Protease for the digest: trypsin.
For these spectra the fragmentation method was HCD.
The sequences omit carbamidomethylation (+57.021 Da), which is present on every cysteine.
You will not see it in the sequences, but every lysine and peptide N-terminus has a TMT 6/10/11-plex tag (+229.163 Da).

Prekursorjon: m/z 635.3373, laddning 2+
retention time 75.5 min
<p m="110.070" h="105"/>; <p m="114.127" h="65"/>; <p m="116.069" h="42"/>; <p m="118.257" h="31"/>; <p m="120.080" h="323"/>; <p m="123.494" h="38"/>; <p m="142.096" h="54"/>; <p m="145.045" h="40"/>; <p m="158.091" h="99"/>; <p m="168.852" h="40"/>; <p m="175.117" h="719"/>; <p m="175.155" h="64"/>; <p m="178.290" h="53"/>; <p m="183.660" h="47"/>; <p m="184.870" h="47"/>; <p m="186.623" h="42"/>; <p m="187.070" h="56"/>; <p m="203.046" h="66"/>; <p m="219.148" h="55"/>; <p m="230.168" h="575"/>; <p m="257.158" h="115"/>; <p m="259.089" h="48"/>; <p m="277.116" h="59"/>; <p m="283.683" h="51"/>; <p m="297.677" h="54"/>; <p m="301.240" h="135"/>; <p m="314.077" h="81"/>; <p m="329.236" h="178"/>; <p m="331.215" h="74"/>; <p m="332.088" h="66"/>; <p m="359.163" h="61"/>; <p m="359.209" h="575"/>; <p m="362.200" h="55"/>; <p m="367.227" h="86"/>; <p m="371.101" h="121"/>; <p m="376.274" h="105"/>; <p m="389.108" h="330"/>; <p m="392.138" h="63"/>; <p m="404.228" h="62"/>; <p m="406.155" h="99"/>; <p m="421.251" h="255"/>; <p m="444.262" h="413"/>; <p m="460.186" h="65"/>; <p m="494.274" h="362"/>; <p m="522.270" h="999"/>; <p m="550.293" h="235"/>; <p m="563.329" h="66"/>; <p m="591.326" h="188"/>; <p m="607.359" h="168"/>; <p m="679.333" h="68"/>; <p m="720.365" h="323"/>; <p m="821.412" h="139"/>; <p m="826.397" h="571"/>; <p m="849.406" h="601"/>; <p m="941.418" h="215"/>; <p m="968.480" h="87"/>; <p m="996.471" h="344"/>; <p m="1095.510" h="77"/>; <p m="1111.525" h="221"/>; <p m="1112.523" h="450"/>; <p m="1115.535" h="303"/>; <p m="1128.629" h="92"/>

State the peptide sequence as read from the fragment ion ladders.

Precursor neutral mass is 1268.660 Da (m/z 635.3373, charge state 2+).

From a start of water plus a proton (19.018), the y ions read from the C-terminal end:
y1 175.117: +156.099 = R
y3 421.251: +246.134 = a gap that may be F + V (this step gives no order)
y4 550.293: +129.042 = E
y5 679.333: +129.040 = E
y6 826.397: +147.064 = F
y7 941.418: +115.021 = D
MH+ - last y ion: 328.25 = V with the terminal +229.16

b ions in order from the N-terminus, measured from a proton (1.007):
b1 329.236: +328.229 = V with the terminal +229.16
b2 444.262: +115.026 = D
b3 591.326: +147.064 = F
b4 720.365: +129.039 = E
b5 849.406: +129.041 = E
b6 996.471: +147.065 = F
From: last b ion; to: whole peptide (MH+ - H2O); difference: 255.19 = a gap that may be R + V (this step gives no order)

Given the precursor mass, the b ion at 996.471 and the y ion at 175.117 break bonds that are 99.09 apart: V

The peptide matched here is VDFEEFVR; its mass is calculated as 1268.660 Da.

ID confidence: 0.99
Peak annotations: 175.12 -> y1 | 421.25 -> y3 | 550.29 -> y4 | 679.33 -> y5 | 826.40 -> y6 | 941.42 -> y7 | 329.24 -> b1 | 444.26 -> b2 | 591.33 -> b3 | 720.37 -> b4 | 849.41 -> b5 | 996.47 -> b6 | 158.09 -> y1-NH3 | 257.16 -> y2-NH3 | 404.23 -> y3-NH3 | 301.24 -> a1 | 563.33 -> a3 | 821.41 -> a5 | 968.48 -> a6 | 259.09 -> internal-EE | 277.12 -> internal-FE | 392.14 -> internal-DFE | 406.16 -> internal-FEE | 120.08 -> immonium F | 230.17 -> tag ion